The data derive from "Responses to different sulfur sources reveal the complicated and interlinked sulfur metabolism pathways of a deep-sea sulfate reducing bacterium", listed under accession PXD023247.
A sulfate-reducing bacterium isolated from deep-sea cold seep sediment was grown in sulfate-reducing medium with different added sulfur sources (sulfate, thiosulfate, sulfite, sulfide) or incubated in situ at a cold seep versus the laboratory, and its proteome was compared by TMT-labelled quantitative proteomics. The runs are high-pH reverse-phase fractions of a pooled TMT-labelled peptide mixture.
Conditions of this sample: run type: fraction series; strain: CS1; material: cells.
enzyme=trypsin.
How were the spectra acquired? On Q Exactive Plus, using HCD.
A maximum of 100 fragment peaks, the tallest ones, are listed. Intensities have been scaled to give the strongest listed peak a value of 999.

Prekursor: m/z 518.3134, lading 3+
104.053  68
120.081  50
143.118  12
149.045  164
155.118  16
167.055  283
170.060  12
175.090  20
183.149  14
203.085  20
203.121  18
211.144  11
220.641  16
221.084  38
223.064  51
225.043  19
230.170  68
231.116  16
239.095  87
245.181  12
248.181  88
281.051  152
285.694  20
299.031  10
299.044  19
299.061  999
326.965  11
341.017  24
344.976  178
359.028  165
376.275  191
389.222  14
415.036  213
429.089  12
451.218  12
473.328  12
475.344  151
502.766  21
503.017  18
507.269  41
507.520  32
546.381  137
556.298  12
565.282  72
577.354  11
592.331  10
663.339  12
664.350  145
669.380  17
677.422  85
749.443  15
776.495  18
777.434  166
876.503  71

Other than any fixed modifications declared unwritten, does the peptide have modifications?
Yes, the peptide has a TMT 6/10/11-plex tag on the N-terminus and a TMT 6/10/11-plex tag on K10.

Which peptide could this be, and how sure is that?
(+229.16)-YGDVIVMAVK(+229.16)
How sure: near certain, 99%

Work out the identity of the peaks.
y1 (376.28); b5 (777.43); y2 (475.34); b4 (664.35); y3 (546.38); y4 (677.42); b3 (565.28); b6 (876.50); cleaved tag (230.17); M immonium (104.05); y5 (776.50); a5 (749.44)

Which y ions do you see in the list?
y1, y2, y3, y4 and y5.

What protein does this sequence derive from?
Glycosyltransferase family 2 protein (DQK91_06505, A0A6P1ZLW8), residues 259 to 268.